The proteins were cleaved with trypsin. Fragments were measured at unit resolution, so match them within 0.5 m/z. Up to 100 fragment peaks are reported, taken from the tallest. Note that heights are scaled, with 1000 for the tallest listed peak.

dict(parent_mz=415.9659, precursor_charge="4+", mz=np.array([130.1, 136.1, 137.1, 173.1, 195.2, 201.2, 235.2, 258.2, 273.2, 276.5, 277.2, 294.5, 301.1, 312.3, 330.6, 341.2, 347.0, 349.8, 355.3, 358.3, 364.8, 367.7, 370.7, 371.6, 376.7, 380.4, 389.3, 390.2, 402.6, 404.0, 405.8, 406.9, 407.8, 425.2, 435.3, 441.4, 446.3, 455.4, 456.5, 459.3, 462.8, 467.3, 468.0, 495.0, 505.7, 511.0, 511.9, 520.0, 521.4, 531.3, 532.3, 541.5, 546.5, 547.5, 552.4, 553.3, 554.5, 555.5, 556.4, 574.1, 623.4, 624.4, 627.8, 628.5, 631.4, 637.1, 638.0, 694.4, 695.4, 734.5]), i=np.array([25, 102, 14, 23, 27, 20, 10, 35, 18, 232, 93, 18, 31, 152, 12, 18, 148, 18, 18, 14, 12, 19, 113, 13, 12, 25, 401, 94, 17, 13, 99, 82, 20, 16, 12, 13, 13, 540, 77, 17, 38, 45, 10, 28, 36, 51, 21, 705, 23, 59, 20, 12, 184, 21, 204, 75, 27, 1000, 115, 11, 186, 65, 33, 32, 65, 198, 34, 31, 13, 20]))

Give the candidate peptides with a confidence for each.
KSTAGHVEVEAYLEK
Posterior probability: 0.99

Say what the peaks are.
136.1 Y immonium, 258.2 y2-H2O, 312.3 y5 2+, 347.0 b10 3+, 370.7 b11 3+, 389.3 y3, 390.2 y3 isotope, 405.8 b8 2+, 455.4 b9 2+, 520.0 b10 2+, 546.5 b11-H2O 2+, 552.4 y4, 553.3 y4 isotope, 555.5 b11 2+, 623.4 y5, 624.4 y5 isotope, 637.1 b12 2+